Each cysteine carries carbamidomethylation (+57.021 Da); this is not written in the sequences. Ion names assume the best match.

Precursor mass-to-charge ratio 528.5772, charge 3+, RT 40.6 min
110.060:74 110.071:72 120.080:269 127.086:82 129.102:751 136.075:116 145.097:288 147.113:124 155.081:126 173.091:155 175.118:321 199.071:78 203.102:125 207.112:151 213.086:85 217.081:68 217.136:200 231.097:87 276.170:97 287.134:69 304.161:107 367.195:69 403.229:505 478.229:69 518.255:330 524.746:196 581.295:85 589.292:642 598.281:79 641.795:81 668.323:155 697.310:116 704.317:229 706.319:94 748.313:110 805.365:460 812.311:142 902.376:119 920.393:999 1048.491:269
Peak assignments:
y1 175.12
y2 304.16
y3 403.23
y4 518.26
y5 589.29
y6 704.32
y7 805.37
y8 920.39
y9 1048.49
y9++ 524.75
y10++ 598.28
y11++ 641.80
y12++ 706.32
b2 173.09
y2-NH3 287.13
y8-H2O 902.38
y12-H2O++ 697.31
b2-H2O 155.08
a2 145.10
int. ES-H2O 199.07
int. TE-CO 203.10
int. TE-H2O 213.09
int. ES 217.08
int. TE 231.10
int. FK 276.17
int. SFKD 478.23
F immonium 120.08
Best match: ATESFKDTDADVER
Confidence: almost certain, 99%
PTMs: none
Elemental formula: C65H102N18O28
Error: -0.8 ppm
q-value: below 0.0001
Protein: Major vault protein (MEDL_1285, A0A8S3PP89)
Measured neutral mass: 1582.710 Da

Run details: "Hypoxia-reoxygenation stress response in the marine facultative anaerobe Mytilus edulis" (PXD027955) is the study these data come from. In terms of species, the sample is from Mytilus edulis. Sample details: material: digestive gland mitochondria; extract: phosphoprotein enrichment; treatment: hypoxia-reoxygenation (10 min anoxia, 15 min reoxygenation). Protease used: trypsin. Instrument for these spectra: Q Exactive.